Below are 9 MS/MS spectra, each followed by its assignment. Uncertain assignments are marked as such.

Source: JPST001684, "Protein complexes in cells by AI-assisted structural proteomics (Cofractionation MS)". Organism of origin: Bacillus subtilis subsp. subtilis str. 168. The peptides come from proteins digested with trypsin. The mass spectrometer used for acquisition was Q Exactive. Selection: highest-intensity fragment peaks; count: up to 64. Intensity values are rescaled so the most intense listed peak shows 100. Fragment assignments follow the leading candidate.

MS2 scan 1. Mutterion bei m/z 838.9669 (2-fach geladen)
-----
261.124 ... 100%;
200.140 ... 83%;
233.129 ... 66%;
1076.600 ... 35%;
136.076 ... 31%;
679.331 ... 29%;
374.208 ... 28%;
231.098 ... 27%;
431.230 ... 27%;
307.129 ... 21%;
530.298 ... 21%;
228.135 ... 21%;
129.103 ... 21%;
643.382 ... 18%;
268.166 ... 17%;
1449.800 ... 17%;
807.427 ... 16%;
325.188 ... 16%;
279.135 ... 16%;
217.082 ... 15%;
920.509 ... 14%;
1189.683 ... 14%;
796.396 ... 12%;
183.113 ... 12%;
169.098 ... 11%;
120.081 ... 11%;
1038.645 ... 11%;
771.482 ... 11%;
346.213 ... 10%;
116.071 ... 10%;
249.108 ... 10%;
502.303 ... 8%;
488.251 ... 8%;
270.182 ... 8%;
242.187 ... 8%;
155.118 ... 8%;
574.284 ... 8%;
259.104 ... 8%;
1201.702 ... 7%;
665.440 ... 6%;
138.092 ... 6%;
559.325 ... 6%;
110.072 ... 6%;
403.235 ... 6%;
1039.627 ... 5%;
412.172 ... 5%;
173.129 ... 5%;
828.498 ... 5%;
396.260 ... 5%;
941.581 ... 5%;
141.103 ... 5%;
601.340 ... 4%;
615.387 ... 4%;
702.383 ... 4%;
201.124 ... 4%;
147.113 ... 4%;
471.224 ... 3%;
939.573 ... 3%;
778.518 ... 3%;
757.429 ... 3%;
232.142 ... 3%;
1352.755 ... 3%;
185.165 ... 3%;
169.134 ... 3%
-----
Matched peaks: 249.108 [y(2) +E(+14.02)S], 412.172 [y(3) +Y], 679.331 [y(6) +PAV], 807.427 [y(7) +K], 920.509 [y(8) +L], 1076.600 [y(10) +GV], 1189.683 [y(11) +I], 1352.755 [y(12) +Y], 1449.800 [y(13) +P], 228.135 [b(2) +NL], 325.188 [b(3) +P], 488.251 [b(4) +Y], 601.340 [b(5) +I], 757.429 [b(7) +GV], 231.098 [y(2)-H2O], 471.224 [b(4)-NH3], 200.140 [a(2)], 268.166 [int PAV], 270.182 [int IGV], 374.208 [int LPY], 396.260 [int KPAV], 431.230 [int PYIG], 530.298 [int PYIGV], 574.284 [int PAVYE(+14.02)], 643.382 [int PYIGVL], 136.076 [immonium Y]
First choice: NLPYIGVLKPAVYE(+14.02)S (high)
Modifications: methylation on E14

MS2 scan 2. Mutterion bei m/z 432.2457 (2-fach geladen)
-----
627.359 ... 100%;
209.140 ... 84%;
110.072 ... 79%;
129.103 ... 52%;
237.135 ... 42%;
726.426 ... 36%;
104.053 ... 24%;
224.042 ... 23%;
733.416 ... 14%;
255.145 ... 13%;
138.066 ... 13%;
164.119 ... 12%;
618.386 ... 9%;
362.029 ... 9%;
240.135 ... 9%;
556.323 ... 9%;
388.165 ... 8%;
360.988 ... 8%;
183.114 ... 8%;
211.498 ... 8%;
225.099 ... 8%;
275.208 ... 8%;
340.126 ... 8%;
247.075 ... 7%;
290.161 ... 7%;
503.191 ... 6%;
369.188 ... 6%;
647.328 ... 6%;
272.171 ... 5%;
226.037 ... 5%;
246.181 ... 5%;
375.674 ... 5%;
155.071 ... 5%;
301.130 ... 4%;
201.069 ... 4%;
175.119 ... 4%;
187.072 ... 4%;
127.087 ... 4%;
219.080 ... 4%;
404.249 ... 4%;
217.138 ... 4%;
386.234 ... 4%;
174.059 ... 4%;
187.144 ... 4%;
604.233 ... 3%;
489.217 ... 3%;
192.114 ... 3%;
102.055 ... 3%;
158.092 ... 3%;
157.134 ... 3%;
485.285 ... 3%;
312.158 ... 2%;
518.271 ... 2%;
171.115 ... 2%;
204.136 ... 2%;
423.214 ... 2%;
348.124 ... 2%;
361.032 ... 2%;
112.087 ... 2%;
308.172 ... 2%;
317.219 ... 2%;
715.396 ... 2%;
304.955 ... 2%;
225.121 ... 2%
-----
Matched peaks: 175.119 [y(1) +R], 272.171 [y(2) +P], 485.285 [y(4) +VN], 556.323 [y(5) +A], 627.359 [y(6) +A], 726.426 [y(7) +V], 237.135 [b(2) +HV], 308.172 [b(3) +A], 158.092 [y(1)-NH3], 255.145 [y(2)-NH3], 369.188 [y(3)-NH3], 290.161 [b(3)-H2O], 209.140 [a(2)], 171.115 [int VA], 110.072 [immonium H], 112.087 [immonium R-NH3]
First choice: HVAAVNPR (very high)
Modifications: none | Peptide ends: one end was not made by the enzyme

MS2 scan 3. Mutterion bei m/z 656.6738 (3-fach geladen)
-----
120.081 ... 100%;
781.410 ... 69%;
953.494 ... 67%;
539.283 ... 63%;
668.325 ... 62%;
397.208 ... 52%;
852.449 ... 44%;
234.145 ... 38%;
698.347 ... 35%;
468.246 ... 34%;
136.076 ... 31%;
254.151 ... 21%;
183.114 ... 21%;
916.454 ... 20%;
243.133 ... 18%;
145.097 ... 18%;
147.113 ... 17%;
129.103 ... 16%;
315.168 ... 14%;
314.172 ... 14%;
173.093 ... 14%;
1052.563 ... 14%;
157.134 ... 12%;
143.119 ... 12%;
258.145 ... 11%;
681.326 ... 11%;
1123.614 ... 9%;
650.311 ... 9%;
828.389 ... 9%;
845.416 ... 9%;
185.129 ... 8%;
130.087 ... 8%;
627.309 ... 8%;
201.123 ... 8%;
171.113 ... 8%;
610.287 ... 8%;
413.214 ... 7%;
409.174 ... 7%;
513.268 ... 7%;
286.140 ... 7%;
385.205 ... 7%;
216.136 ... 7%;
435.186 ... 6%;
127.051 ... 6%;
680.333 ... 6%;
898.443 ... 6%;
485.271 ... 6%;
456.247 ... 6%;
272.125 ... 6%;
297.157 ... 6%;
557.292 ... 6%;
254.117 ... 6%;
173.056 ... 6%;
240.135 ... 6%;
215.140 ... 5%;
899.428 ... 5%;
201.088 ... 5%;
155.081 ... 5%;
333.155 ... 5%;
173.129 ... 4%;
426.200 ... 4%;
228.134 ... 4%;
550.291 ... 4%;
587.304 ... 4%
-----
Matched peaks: 147.113 [y(1) +K], 234.145 [y(2) +S], 397.208 [y(3) +Y], 468.246 [y(4) +A], 539.283 [y(5) +A], 668.325 [y(6) +E], 781.410 [y(7) +I], 852.449 [y(8) +A], 953.494 [y(9) +T], 1052.563 [y(10) +V], 173.056 [b(2) +N(+0.98)G], 286.140 [b(3) +L], 513.268 [b(6) +GGL], 627.309 [b(7) +N], 698.347 [b(8) +A], 845.416 [b(9) +F], 916.454 [b(10) +A], 129.103 [y(1)-H2O], 130.087 [y(1)-NH3], 216.136 [y(2)-H2O], 650.311 [y(6)-H2O], 610.287 [b(7)-NH3], 680.333 [b(8)-H2O], 681.326 [b(8)-NH3], 828.389 [b(9)-NH3], 898.443 [b(10)-H2O], 899.428 [b(10)-NH3], 258.145 [a(3)], 485.271 [a(6)], 143.119 [int GL-CO], 145.097 [int TA-CO], 155.081 [int TA-H2O], 157.134 [int AI-CO], 171.113 [int GL], 173.093 [int TA], 173.129 [int VT-CO], 183.114 [int VT-H2O], 185.129 [int AI], 201.088 [int EA], 201.123 [int VT], 215.140 [int IE-CO], 228.134 [int LN], 243.133 [int IE], 272.125 [int EAA], 314.172 [int AIE], 333.155 [int NAF], 385.205 [int AIEA], 435.186 [int EAAY], 120.081 [immonium F], 136.076 [immonium Y]
First choice: N(+0.98)GLGGLNAFAVTAIEAAYSK (very high)
Modifications: deamidation on N1

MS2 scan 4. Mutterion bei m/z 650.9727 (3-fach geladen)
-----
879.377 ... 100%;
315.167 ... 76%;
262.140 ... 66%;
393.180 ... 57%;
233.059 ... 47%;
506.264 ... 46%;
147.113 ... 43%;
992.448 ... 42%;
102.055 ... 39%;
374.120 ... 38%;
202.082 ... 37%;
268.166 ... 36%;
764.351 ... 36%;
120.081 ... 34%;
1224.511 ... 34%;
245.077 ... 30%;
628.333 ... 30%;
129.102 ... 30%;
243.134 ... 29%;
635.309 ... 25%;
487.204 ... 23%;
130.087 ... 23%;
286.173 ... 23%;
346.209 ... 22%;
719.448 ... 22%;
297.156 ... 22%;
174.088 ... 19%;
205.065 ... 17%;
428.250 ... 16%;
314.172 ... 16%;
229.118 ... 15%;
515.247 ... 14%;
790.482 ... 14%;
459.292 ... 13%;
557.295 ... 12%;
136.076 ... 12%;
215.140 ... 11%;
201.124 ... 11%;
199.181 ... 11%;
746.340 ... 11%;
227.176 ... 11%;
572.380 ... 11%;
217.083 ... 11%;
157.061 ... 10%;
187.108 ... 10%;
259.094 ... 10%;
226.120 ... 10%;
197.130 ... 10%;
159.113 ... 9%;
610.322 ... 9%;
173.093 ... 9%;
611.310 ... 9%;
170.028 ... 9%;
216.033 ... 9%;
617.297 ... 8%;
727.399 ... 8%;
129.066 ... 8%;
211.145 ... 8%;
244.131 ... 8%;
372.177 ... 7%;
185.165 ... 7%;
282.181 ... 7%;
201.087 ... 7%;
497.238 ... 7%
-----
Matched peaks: 147.113 [y(1) +K], 262.140 [y(2) +D], 393.180 [y(3) +M], 506.264 [y(4) +L], 635.309 [y(5) +E], 764.351 [y(6) +E], 879.377 [y(7) +D], 1224.511 [y(10) +CEL], 202.082 [b(2) +NS], 315.167 [b(3) +L], 428.250 [b(4) +I], 557.295 [b(5) +E], 628.333 [b(6) +A], 727.399 [b(7) +V], 129.102 [y(1)-H2O], 130.087 [y(1)-NH3], 244.131 [y(2)-H2O], 617.297 [y(5)-H2O], 746.340 [y(6)-H2O], 297.156 [b(3)-H2O], 610.322 [b(6)-H2O], 611.310 [b(6)-NH3], 174.088 [a(2)], 173.093 [int EA-CO], 199.181 [int LI-CO], 201.087 [int EA], 201.124 [int SL], 205.065 [int CE-CO], 215.140 [int IE-CO], 217.083 [int DE-CO], 227.176 [int LI], 229.118 [int LD], 233.059 [int CE], 243.134 [int IE], 245.077 [int DE], 259.094 [int EE], 314.172 [int IEA], 372.177 [int EEL], 374.120 [int DEE], 487.204 [int ELDE], 102.055 [immonium E]
First choice: NSLIEAVCELDEELMDK (high)

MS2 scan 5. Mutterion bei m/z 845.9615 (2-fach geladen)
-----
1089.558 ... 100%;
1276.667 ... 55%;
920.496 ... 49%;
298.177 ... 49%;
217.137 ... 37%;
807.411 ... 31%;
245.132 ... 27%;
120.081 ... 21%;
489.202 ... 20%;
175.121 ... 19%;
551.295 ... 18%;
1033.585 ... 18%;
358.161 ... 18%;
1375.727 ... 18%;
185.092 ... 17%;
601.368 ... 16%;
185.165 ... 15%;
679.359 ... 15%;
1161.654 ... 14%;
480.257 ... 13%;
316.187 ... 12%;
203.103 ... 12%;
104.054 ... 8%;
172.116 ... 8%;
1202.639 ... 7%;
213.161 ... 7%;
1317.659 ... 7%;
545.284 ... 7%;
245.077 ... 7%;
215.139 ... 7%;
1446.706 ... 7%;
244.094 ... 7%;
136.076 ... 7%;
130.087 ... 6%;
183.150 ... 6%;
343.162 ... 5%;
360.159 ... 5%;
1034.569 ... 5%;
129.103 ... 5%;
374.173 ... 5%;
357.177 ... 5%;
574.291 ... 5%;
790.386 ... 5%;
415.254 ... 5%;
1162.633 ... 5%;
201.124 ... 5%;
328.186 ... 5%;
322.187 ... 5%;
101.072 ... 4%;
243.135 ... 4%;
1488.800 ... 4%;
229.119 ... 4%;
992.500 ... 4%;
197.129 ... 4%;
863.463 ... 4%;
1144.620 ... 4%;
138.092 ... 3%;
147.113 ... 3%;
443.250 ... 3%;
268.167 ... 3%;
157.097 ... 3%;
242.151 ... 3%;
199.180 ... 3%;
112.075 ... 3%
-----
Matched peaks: 175.121 [y(1) +R], 322.187 [y(2) +F], 480.257 [y(4) +GT], 551.295 [y(5) +A], 679.359 [y(6) +Q], 807.411 [y(7) +Q], 920.496 [y(8) +L], 1033.585 [y(9) +L], 1161.654 [y(10) +Q], 1276.667 [y(11) +D], 1375.727 [y(12) +V], 1488.800 [y(13) +L], 203.103 [b(2) +TT], 316.187 [b(3) +L], 415.254 [b(4) +V], 790.386 [y(7)-NH3], 1144.620 [y(10)-NH3], 185.092 [b(2)-H2O], 298.177 [b(3)-H2O], 185.165 [int LV-CO], 197.129 [int TL-H2O], 213.161 [int LV], 215.139 [int TL], 242.151 [int QL], 244.094 [int DQ], 328.186 [int LVD], 343.162 [int VDQ], 357.177 [int DQL], 101.072 [immonium Q], 120.081 [immonium F]
First choice: TTLVDQLLQQAGTFR (moderate)

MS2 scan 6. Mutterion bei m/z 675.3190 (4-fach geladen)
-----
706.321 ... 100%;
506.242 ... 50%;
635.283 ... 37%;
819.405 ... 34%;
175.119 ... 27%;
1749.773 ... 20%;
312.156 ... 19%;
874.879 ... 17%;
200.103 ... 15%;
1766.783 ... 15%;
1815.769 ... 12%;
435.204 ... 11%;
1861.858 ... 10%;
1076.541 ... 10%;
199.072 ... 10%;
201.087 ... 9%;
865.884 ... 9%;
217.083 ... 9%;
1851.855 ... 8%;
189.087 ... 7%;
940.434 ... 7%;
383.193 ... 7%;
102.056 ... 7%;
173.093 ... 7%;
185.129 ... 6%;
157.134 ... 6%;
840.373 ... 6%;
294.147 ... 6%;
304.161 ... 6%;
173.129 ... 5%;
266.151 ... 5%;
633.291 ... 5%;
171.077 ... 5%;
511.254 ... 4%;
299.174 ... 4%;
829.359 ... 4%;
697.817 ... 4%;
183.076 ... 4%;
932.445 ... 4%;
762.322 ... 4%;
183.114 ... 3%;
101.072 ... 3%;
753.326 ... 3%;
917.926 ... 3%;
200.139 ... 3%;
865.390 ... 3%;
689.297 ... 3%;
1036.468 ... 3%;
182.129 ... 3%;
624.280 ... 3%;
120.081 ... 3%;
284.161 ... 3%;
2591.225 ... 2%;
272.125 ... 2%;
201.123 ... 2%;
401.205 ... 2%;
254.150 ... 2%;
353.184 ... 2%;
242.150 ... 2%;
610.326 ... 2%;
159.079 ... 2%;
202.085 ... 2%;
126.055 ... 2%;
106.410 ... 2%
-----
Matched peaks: 175.119 [y(1) +R], 304.161 [y(2) +E], 435.204 [y(3) +M], 506.242 [y(4) +A], 635.283 [y(5) +E], 706.321 [y(6) +A], 819.405 [y(7) +I], 1076.541 [y(10) +GSL], 829.359 [y(15) 2+], 1815.769 [y(17) +SA], 217.083 [b(2) +ES], 401.205 [b(4) +IA], 1766.783 [b(18)], 689.297 [y(6)-NH3], 199.072 [b(2)-H2O], 312.156 [b(3)-H2O], 383.193 [b(4)-H2O], 511.254 [b(5)-H2O], 610.326 [b(6)-H2O], 1861.858 [b(19)-H2O], 102.056 [a(1)], 189.087 [a(2)], 157.134 [int IA-CO], 173.093 [int AE-CO], 173.129 [int SI-CO], 183.076 [int AE-H2O], 183.114 [int SI-H2O], 185.129 [int IA], 200.103 [int AQ], 201.087 [int AE], 201.123 [int SI], 242.150 [int VAA], 272.125 [int AEA], 299.174 [int AQV], 101.072 [immonium Q]
First choice: ESIAQVAAISAADEEVGSLIAEAMER with a calcium ion in place of two protons (+37.947 Da); the site is not settled (high)

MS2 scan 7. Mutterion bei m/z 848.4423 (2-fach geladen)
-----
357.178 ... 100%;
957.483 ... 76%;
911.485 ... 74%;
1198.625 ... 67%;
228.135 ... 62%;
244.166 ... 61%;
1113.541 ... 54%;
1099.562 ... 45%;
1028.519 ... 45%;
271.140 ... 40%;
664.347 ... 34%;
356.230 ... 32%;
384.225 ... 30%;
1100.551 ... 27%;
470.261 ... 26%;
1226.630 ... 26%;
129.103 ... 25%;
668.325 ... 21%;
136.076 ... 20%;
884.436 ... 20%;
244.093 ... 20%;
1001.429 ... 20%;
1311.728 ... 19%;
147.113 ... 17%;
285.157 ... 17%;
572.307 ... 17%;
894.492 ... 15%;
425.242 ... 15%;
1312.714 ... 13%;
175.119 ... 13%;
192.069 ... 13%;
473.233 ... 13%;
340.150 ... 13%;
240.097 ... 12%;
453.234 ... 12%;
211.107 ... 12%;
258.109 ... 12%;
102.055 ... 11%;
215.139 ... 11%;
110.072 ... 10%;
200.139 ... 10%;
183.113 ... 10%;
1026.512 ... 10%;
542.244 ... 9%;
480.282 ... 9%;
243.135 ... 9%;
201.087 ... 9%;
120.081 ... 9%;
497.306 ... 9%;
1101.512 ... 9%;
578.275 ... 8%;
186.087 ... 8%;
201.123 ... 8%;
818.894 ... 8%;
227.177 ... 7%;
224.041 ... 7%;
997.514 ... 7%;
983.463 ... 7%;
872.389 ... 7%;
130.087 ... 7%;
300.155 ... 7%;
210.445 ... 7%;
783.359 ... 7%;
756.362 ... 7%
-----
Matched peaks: 147.113 [y(1) +K], 244.166 [y(2) +P], 473.233 [y(4) +ND], 572.307 [y(5) +V], 911.485 [y(8) +PE(+14.02)V], 1026.512 [y(9) +D], 1113.541 [y(10) +S], 1226.630 [y(11) +L], 228.135 [b(2) +LN], 357.178 [b(3) +E], 470.261 [b(4) +L], 129.103 [y(1)-H2O], 130.087 [y(1)-NH3], 211.107 [b(2)-NH3], 340.150 [b(3)-NH3], 453.234 [b(4)-NH3], 200.139 [a(2)], 668.325 [int PE(+14.02)VVND], 102.055 [immonium E]
First choice: LNELLSDPE(+14.02)VVNDPK (high)
Modifications: methylation on E9

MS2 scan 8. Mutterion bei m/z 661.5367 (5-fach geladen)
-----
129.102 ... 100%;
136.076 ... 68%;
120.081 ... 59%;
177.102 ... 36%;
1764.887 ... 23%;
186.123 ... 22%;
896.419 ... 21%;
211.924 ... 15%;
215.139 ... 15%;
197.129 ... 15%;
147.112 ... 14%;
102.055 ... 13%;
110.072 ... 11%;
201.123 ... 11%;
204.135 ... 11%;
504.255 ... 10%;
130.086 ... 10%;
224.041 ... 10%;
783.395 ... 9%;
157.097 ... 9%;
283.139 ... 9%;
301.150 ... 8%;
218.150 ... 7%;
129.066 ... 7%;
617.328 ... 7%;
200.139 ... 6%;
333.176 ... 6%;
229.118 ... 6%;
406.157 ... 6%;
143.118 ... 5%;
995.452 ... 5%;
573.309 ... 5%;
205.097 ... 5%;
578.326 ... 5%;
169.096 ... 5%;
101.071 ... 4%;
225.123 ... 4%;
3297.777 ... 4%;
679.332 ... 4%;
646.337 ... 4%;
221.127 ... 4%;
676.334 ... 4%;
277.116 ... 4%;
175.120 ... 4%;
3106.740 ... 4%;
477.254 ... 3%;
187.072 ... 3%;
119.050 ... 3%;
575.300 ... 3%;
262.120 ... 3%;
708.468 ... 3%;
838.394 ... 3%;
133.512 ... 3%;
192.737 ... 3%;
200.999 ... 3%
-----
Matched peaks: 147.112 [y(1) +K], 204.135 [y(2) +G], 333.176 [y(3) +E], 575.300 [y(5) +IE], 646.337 [y(6) +A], 783.395 [y(7) +H], 1764.887 [y(16)], 200.139 [b(2) +AK], 676.334 [b(6)], 896.419 [b(8) +YG], 129.102 [y(1)-H2O], 130.086 [y(1)-NH3], 186.123 [y(2)-H2O], 301.150 [int DGK], 406.157 [int FEE], 101.071 [immonium Q], 102.055 [immonium E], 110.072 [immonium H], 120.081 [immonium F], 136.076 [immonium Y]
First choice: AKFEEAYGVEIDGKPGLDNIQMLHAIEEGK at M+2 (high)
Modifications: none

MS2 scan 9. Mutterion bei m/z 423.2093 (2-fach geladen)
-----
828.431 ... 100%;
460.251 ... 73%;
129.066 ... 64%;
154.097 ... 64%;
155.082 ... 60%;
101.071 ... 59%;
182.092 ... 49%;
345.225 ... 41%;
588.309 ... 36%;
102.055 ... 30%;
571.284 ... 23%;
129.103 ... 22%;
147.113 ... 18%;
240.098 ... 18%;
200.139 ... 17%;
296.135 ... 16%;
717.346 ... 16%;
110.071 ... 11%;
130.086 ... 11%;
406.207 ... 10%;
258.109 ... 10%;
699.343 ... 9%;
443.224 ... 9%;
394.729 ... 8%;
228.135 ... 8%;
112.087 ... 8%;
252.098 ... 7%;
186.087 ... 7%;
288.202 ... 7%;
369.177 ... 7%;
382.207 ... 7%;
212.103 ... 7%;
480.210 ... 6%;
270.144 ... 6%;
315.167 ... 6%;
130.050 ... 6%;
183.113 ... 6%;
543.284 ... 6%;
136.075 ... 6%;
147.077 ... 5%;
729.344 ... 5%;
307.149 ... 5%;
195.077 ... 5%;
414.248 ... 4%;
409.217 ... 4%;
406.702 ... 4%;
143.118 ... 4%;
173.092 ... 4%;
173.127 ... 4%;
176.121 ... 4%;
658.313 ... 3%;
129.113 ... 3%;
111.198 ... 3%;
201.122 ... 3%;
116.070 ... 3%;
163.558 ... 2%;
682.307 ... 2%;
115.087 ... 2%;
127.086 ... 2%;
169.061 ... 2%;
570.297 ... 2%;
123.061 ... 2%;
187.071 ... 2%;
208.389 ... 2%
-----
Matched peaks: 288.202 [y(2) +IR], 345.225 [y(3) +G], 460.251 [y(4) +N(+0.98)], 588.309 [y(5) +Q], 717.346 [y(6) +E], 129.066 [b(2) +GA], 258.109 [b(3) +E], 443.224 [y(4)-NH3], 571.284 [y(5)-NH3], 699.343 [y(6)-H2O], 240.098 [b(3)-H2O], 101.071 [a(2)], 102.055 [immonium E], 112.087 [immonium R-NH3], 129.113 [immonium R]
First choice: GAEQN(+0.98)GIR (very high)
Modifications: deamidation on N5